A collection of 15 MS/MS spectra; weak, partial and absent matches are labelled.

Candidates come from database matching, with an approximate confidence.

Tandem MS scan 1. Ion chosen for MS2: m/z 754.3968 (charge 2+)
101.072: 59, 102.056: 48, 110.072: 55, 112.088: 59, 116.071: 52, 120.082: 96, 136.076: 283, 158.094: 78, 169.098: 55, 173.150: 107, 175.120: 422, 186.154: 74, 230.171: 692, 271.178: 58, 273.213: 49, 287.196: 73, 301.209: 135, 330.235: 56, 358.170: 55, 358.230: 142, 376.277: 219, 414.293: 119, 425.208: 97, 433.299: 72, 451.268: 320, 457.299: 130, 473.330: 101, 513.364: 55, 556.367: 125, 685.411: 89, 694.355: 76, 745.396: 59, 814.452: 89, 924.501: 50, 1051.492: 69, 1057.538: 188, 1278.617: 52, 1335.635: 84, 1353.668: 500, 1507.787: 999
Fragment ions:
102.056  imm E
112.088  imm R-NH3
136.076  imm Y
158.094  y1-NH3
175.120  y1
230.171  tag ion
271.178  y2-NH3
287.196  b1
330.235  a2
358.230  b2
451.268  y3
457.299  b3
556.367  b4
685.411  b5
694.355  y6
745.396  parent-H2O++
814.452  b6
924.501  b8-H2O
1057.538  b9
Best match: (tmt)-GAVVEEGADYLR
Certainty: good
Elemental formula: C63[13C]4H107N16[15N]O22
Cleavages seen: 8 of 11
Protein: 3-phosphoshikimate 1-carboxyvinyltransferase (aroA, Q0KDH9)
Position in protein: 363-374

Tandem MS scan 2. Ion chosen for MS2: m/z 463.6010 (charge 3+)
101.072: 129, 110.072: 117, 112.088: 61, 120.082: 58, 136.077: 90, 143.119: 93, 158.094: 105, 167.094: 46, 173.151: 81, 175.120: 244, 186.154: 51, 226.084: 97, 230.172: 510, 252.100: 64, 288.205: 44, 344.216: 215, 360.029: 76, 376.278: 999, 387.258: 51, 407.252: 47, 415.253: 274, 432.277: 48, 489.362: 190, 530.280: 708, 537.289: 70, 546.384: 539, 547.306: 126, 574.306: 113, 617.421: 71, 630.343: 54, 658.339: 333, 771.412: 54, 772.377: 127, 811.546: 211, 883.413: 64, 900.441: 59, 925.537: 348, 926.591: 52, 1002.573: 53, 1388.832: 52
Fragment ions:
101.072  imm Q
230.172  tag ion
344.216  b1
376.278  y1
387.258  a2
415.253  b2
489.362  y2
530.280  b3
546.384  y3
617.421  y4
630.343  a4
658.339  b4
772.377  b5
883.413  b7-NH3
900.441  b7
Best match: (tmt)-NADQNAGIK(tmt)
Certainty: firm
Elemental formula: C53[13C]8H103N15[15N]2O19
Cleavages seen: 8 of 8
Protein: Chaperonin GroEL (groEL, Q0KDR7)
Position in protein: 433-441

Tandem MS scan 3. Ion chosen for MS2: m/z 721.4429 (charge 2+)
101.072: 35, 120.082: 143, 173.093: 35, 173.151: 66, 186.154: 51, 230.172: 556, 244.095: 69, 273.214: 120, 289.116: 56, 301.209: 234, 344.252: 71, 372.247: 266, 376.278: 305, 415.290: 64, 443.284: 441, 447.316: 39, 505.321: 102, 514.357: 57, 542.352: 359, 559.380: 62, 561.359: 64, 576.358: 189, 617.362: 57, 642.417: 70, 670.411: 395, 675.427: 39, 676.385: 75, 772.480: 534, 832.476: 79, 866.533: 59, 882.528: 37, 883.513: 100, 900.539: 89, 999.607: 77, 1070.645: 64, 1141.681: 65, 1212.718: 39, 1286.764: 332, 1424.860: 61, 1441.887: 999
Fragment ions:
101.072  imm Q
230.172  tag ion
273.214  a1
301.209  b1
344.252  a2
372.247  b2
376.278  y1
415.290  a3
443.284  b3
505.321  y2
514.357  a4
542.352  b4
576.358  y3
642.417  a5
670.411  b5
675.427  y4
772.480  y5
866.533  b7
882.528  y6-H2O
883.513  y6-NH3
900.539  y6
999.607  y7
1070.645  y8
1141.681  y9
1441.887  parent
Best match: (tmt)-AAAVQPVAEK(tmt)
Certainty: firm
Elemental formula: C59[13C]8H114N14[15N]2O18
Cleavages seen: 9 of 9
Protein: Phasin (phaP1, Q0KBV4)
Position in protein: 69-78

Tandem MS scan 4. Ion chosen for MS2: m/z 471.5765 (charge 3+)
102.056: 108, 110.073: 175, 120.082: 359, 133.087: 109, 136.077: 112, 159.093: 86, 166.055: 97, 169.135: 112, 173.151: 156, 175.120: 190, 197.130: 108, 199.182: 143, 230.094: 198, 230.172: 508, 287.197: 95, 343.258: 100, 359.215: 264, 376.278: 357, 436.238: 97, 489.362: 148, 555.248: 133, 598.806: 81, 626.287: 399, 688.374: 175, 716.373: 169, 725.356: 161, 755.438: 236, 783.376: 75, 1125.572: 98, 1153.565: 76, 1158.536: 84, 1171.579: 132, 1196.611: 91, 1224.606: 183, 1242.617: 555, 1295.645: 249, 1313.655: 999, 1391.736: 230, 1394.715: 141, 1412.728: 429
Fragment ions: no ion series assigned
Best match: no reliable match

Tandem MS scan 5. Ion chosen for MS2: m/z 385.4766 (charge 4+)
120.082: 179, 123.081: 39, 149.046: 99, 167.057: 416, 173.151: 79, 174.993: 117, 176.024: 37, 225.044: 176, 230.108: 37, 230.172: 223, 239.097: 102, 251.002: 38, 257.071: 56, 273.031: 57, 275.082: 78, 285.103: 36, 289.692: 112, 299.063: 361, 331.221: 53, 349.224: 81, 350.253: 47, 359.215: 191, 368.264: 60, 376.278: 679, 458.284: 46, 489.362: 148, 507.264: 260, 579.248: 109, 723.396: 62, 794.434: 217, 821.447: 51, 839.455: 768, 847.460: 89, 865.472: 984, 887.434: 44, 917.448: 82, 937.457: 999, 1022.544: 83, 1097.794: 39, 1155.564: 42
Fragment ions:
230.172  tag ion
331.221  a1
359.215  b1
376.278  y1
458.284  b2
489.362  y2
937.457  b7
Best match: (tmt)-EVIAAADLLK(tmt) + a calcium ion in place of two protons (+37.947 Da) (site open)
Certainty: good
Protein: Pyruvate dehydrogenase E1 component (pdhA, Q59097)
Position in protein: 745-754

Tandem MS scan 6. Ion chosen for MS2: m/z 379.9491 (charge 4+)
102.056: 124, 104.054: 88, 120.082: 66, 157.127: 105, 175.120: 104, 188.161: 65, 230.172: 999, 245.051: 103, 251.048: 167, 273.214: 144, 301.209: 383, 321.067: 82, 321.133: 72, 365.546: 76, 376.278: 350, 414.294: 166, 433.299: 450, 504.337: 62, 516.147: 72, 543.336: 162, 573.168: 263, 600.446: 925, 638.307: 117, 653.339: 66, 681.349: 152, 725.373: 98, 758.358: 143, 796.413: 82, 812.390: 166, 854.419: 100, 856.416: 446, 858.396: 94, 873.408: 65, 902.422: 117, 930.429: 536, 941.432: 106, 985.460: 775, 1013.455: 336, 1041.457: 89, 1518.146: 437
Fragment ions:
102.056  imm E
104.054  imm M
230.172  tag ion
273.214  a1
301.209  b1
376.278  y1
414.294  b2
433.299  y2
504.337  y3
543.336  b3
873.408  y6
985.460  a7
1013.455  b7
Best match: (tmt)-ALETAMEAGK(tmt) with a calcium ion in place of two protons (+37.947 Da); the site is not settled
Certainty: good
Protein: Lon protease (lon, Q0KBK2)
Position in protein: 43-52

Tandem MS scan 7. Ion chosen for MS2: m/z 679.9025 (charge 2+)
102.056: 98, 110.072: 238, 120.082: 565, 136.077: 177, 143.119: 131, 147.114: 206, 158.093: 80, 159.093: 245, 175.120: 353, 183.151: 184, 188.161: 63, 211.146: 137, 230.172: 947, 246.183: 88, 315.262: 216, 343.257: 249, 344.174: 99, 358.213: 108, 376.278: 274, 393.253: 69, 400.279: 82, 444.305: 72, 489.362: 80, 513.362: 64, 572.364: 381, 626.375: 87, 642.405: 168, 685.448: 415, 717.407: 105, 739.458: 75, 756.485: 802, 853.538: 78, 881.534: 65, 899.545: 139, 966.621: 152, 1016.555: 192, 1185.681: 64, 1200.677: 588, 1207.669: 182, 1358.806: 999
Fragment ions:
102.056  imm E
158.093  y1-NH3
159.093  imm W
175.120  y1
230.172  tag ion
315.262  a1
343.257  b1
344.174  y2-NH3
400.279  b2
513.362  b3
642.405  b4
717.407  y6
881.534  b7-H2O
899.545  b7
1016.555  y9
1358.806  parent
Best match: (tmt)-IGLELGSVWR
Certainty: firm
Elemental formula: C60[13C]4H104N15[15N]O16
Cleavages seen: 6 of 9
Protein: Dihydrolipoyl dehydrogenase (odhL, P52992)
Position in protein: 193-202

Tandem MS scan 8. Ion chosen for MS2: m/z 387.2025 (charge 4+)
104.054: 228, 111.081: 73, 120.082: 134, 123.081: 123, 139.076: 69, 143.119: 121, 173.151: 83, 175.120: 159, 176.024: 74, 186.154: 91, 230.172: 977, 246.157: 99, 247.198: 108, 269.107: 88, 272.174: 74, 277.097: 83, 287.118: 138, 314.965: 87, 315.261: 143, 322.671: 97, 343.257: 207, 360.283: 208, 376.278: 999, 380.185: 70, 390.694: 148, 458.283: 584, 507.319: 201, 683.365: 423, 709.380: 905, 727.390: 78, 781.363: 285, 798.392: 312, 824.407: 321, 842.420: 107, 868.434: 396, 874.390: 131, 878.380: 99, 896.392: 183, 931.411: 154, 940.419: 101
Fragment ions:
104.054  imm M
230.172  tag ion
315.261  a1
343.257  b1
376.278  y1
458.283  b2
507.319  y2
874.390  y5
940.419  b6
Best match: (tmt)-IDITDDVMK(tmt) with a calcium ion in place of two protons (+37.947 Da) (unlocalised)
Certainty: good
Protein: Hypothetical outer membrane protein (H16_A2046, Q0KA25)
Position in protein: 160-168

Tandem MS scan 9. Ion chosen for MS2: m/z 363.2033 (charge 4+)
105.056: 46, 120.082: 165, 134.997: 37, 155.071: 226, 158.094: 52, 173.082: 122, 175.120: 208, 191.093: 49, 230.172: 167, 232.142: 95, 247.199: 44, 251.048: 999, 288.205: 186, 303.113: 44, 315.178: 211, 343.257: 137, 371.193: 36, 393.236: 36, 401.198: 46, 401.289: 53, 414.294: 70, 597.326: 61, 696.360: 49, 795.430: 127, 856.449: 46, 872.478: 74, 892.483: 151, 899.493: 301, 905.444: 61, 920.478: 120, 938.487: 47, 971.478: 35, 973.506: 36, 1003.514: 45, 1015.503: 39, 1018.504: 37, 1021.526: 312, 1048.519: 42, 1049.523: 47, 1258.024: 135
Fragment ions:
158.094  y1-NH3
175.120  y1
230.172  tag ion
288.205  y2
343.257  b1
401.289  y3
414.294  b2
1018.504  y9-H2O
1021.526  a8
1049.523  b8
Best match: (tmt)-LAASNVPELIR + a calcium ion in place of two protons (+37.947 Da) (site open)
Certainty: good
Protein: Probable extra-cytoplasmic solute receptor (H16_B0053, Q0K565)
Position in protein: 158-168

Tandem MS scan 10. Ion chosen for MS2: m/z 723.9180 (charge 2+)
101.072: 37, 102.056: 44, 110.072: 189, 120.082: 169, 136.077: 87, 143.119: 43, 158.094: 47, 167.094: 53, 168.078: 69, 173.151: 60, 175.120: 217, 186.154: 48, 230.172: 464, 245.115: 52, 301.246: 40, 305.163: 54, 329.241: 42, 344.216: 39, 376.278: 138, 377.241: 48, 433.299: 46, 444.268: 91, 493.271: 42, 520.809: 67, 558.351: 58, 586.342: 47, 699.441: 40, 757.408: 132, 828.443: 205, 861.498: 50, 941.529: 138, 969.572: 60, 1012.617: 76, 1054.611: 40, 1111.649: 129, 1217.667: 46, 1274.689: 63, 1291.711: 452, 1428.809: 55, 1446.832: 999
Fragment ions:
102.056  imm E
120.082  imm F
158.094  y1-NH3
175.120  y1
230.172  tag ion
305.163  y2-NH3
344.216  b2
558.351  a4
586.342  b4
757.408  b6
828.443  b7
861.498  y8
941.529  b8
1054.611  b9
1446.832  parent
Best match: (tmt)-GGLENGALLAFR
Certainty: firm
Elemental formula: C62[13C]4H108N17[15N]O18
Cleavages seen: 7 of 11

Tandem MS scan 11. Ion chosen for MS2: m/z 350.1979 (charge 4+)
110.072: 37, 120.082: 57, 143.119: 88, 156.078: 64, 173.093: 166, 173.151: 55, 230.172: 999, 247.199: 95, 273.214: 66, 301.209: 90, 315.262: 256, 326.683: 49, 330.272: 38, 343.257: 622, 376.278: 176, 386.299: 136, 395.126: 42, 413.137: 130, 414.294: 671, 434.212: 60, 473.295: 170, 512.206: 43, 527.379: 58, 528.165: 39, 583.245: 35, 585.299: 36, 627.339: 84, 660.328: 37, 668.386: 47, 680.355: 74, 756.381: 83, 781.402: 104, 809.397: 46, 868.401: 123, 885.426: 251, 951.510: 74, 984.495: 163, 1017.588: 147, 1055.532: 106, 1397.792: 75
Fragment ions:
230.172  tag ion
315.262  a1
343.257  b1
376.278  y1
386.299  a2
414.294  b2
434.212  y5-H2O++
473.295  y2-NH3
756.381  y4
781.402  a5
809.397  b5
868.401  y5-NH3
885.426  y5
984.495  y6
1055.532  y7
Best match: (tmt)-LAVEEVNK(tmt) + a calcium ion in place of two protons (+37.947 Da) (site open)
Certainty: good
Protein: ABC-type transporter, periplasmic component: HAAT family (livK2, Q0K7B6)
Position in protein: 75-82

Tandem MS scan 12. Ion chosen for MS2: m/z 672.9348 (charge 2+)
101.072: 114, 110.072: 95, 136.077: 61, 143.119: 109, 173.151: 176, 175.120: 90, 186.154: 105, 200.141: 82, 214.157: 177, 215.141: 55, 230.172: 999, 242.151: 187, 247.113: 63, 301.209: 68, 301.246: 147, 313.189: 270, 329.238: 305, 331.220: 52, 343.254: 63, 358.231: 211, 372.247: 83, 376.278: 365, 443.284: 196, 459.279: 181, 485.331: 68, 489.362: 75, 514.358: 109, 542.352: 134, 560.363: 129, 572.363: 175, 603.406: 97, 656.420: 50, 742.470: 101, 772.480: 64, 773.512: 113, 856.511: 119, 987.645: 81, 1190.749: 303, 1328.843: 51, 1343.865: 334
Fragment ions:
101.072  imm Q
230.172  tag ion
358.231  b1
376.278  y1
459.279  b2
489.362  y2
572.363  b3
603.406  y3
742.470  b5
773.512  y5
856.511  b6
987.645  y7
Best match: (tmt)-QTIVANIK(tmt)
Certainty: firm
Elemental formula: C55[13C]8H111N13[15N]2O16
Cleavages seen: 6 of 7

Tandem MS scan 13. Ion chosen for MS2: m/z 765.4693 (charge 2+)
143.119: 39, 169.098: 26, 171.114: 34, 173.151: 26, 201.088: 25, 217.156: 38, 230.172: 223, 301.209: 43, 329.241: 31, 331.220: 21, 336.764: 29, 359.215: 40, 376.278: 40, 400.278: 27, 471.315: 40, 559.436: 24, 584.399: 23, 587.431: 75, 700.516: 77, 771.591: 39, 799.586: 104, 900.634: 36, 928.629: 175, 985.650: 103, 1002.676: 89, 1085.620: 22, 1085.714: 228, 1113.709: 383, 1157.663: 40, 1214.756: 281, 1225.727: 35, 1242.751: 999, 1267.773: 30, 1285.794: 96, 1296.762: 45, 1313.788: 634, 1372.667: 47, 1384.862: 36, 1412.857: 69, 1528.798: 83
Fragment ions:
143.119  AV-CO internal
171.114  AV internal
201.088  EA internal
217.156  y2
230.172  tag ion
559.436  a1
587.431  b1
700.516  b2
771.591  a3
799.586  b3
900.634  a4
928.629  b4
985.650  b5
1085.714  a6
1113.709  b6
1214.756  a7
1225.727  b7-NH3
1242.751  b7
1285.794  a8
1296.762  b8-NH3
1313.788  b8
1384.862  a9
1412.857  b9
Best match: (tmt)-K(tmt)LVEGQEAVV
Certainty: firm
Elemental formula: C63[13C]8H122N14[15N]2O20
Cleavages seen: 9 of 9
Protein: DNA starvation/stationary phase protection protein (H16_A3108, Q0K738)
Position in protein: 111-120

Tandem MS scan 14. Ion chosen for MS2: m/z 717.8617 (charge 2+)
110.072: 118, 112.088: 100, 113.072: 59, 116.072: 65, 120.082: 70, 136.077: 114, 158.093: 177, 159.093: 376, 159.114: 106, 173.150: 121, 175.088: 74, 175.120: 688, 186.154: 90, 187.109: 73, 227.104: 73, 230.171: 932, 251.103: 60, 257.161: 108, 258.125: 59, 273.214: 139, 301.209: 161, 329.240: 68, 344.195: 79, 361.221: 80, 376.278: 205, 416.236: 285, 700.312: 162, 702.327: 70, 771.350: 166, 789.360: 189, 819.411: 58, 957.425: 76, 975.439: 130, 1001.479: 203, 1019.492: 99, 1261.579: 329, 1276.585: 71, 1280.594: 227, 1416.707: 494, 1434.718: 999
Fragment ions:
112.088  imm R-NH3
158.093  y1-NH3
159.093  imm W
175.120  y1
230.171  tag ion
257.161  y2-NH3
273.214  a1
301.209  b1
344.195  y3-NH3
361.221  y3
416.236  b2
702.327  b5
957.425  b7-H2O
975.439  b7
1001.479  y9-H2O
1019.492  y9
1434.718  parent
Best match: (tmt)-ADNGDAW(ox)VSVR
Certainty: speculative

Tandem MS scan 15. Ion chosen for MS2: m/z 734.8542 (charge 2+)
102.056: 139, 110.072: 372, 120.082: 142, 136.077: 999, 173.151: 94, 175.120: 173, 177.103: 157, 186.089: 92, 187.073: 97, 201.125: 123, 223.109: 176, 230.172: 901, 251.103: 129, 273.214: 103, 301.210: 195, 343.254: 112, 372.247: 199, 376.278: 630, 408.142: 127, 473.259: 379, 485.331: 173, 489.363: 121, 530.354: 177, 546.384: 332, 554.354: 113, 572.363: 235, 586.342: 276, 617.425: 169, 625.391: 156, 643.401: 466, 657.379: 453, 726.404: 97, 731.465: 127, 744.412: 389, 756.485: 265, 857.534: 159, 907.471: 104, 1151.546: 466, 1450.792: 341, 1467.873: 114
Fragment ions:
102.056  imm E
136.077  imm Y
187.073  y2-H2O
230.172  tag ion
273.214  a1
301.210  b1
408.142  YED internal
473.259  b3
586.342  b4
657.379  b5
726.404  b6-H2O
744.412  b6
907.471  b7
1151.546  b9
Best match: (tmt)-AGDIASYEDLAD
Certainty: firm
Elemental formula: C60[13C]4H98N13[15N]O25
Cleavages seen: 7 of 11
Protein: ABC-type transporter, periplasmic component: FeTfamily (H16_A0759, Q0KDL4)
Position in protein: 142-153

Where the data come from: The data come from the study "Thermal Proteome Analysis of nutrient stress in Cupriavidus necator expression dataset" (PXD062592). The material is from Cupriavidus necator H16. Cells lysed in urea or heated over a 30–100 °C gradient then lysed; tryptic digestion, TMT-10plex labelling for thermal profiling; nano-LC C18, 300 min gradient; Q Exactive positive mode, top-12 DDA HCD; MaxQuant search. For digestion, trypsin was used. Measured on Q Exactive. The software merged each recognised isotope cluster into one peak at charge 1.